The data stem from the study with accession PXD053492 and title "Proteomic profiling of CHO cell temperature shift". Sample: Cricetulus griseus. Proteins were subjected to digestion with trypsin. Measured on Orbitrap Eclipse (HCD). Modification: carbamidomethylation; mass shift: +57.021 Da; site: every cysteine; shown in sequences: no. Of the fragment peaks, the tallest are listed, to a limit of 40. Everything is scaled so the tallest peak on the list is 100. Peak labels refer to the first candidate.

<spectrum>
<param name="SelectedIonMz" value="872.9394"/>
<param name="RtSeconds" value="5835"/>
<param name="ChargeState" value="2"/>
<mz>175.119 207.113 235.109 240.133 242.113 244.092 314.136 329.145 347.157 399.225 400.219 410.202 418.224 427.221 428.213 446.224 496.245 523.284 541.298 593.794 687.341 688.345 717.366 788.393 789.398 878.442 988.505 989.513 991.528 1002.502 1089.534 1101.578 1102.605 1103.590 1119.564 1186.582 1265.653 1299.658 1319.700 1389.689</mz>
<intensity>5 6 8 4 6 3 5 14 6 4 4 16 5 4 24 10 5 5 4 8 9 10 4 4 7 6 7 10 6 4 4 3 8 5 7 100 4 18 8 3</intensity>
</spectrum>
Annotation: 175.119: y1; 717.366: y5; 1002.502: y8; 1089.534: y9; 1186.582: y10; 593.794: y10²⁺; 1299.658: y11; 347.157: b4; 446.224: b5; 242.113: b3-H2O; 329.145: b4-H2O; 428.213: b5-H2O; 541.298: b6-H2O; 244.092: int(QD)
Candidate sequences:
1. STASVIPSGVEWIQDR	0.90
Modified residues: none; Chemical formula: C76H121N21O26; Precursor error: -8.5 ppm; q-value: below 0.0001; Order not fixed by the main ion series: S1-S4, G9-E11, W12-D15